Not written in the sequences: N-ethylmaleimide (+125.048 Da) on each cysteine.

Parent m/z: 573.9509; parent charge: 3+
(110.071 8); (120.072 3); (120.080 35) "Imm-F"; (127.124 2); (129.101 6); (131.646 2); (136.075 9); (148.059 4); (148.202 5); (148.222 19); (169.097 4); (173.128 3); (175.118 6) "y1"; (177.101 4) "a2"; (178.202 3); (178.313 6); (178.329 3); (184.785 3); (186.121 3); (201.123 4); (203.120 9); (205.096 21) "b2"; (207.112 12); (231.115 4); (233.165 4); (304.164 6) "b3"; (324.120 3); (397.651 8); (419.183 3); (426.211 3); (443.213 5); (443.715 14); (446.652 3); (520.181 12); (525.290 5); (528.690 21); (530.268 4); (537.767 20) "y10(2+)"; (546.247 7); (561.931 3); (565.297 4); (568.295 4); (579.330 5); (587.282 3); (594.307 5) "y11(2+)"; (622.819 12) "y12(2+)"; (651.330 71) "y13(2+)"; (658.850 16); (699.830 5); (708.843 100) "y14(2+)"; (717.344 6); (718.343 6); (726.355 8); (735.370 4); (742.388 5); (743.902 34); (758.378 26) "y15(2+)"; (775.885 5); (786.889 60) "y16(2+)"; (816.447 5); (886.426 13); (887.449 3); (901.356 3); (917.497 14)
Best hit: FGVDGGLGGEIESGNRR, probability 65%; FGVDGGLGGELESGNRR, probability 35%
Leucine and isoleucine cannot be told apart here.
Precursor neutral mass: 1718.831 Da

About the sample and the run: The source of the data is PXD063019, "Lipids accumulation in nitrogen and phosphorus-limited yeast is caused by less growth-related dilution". Species in the dataset: Yarrowia lipolytica and Rhodotorula toruloides. The digestion used trypsin. Dissociation method: HCD.